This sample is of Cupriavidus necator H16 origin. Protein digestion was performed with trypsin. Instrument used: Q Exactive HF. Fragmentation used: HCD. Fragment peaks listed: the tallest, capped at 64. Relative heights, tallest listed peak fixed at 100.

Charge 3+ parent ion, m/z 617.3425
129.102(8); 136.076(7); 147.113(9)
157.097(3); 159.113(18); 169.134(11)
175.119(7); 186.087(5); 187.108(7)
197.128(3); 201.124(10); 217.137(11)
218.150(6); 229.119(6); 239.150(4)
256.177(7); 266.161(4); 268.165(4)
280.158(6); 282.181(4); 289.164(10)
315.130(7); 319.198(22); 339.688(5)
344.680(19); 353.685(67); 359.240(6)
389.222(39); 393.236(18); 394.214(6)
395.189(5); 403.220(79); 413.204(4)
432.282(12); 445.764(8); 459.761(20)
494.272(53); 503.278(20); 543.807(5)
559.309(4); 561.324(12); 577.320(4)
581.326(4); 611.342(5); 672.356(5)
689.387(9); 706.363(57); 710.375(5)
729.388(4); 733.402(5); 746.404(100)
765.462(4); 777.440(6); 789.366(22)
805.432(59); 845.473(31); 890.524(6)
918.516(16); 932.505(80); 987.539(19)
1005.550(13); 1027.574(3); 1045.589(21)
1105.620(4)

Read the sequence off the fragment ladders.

The neutral mass calculated from the precursor m/z 617.3425 and charge 3+ is 1849.006 Da.

The y-ion series, read from the C-terminus, with a start of 19.018 (water plus a proton):
y1 147.113: +128.095 = K
y2 218.150: +71.037 = A
y3 319.198: +101.048 = T
y4 432.282: +113.084 = L/I
y5 561.324: +129.042 = E
y6 689.387: +128.063 = Q
y7 746.404: +57.017 = G
y8 845.473: +99.069 = V
y9 932.505: +87.032 = S
y10 1045.589: +113.084 = L/I
The whole peptide (MH+) lies 804.42 above the last y ion, matching an unread stretch

b-ion ladder, read starting at the N-terminus, from a single proton (1.007):
b2 256.177: +255.170 = maybe R + V; order not shown
b3 393.236: +137.059 = H
b5 577.320: +184.084 = maybe P + S; order not shown
b6 706.363: +129.043 = E
b7 805.432: +99.069 = V
b8 918.516: +113.084 = L/I
b9 1005.550: +87.034 = S

The steps fix <255.170>H<184.084>EVLSVGQELTAK, where a mass stands for residues that they leave open. Mass does not tell L from I, so L stands for either.

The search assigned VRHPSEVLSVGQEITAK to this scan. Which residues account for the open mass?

255.170 = VR (calculated 255.170)
184.084 = PS (calculated 184.085)
The peptide's calculated mass is 1849.006 Da.

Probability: 0.99
Annotation: y1-H2O at 129.102, y1 at 147.113, internal VG at 157.097, internal SV-CO at 159.113, internal GQ at 186.087, internal SV at 187.108, y2-NH3 at 201.124, y2 at 218.150, internal EV at 229.119, b2-NH3 at 239.150, b2 at 256.177, b5-H2O++ at 280.158, b5++ at 289.164, internal GQE at 315.130, y3 at 319.198, b6-H2O++ at 344.680, b6++ at 353.685, b3 at 393.236, b7-H2O++ at 394.214, b7++ at 403.220, internal PSEV at 413.204, y4 at 432.282, b8++ at 459.761, b9-H2O++ at 494.272, b9++ at 503.278, b10-H2O++ at 543.807, b5-H2O at 559.309, y5 at 561.324, b5 at 577.320, b11++ at 581.326, p-H2O+++ at 611.342, y6-NH3 at 672.356, y6 at 689.387, b6 at 706.363, y7 at 746.404, a7 at 777.440, b7 at 805.432, y8 at 845.473, a8 at 890.524, b8 at 918.516, y9 at 932.505, b9-H2O at 987.539, b9 at 1005.550, y10-H2O at 1027.574, y10 at 1045.589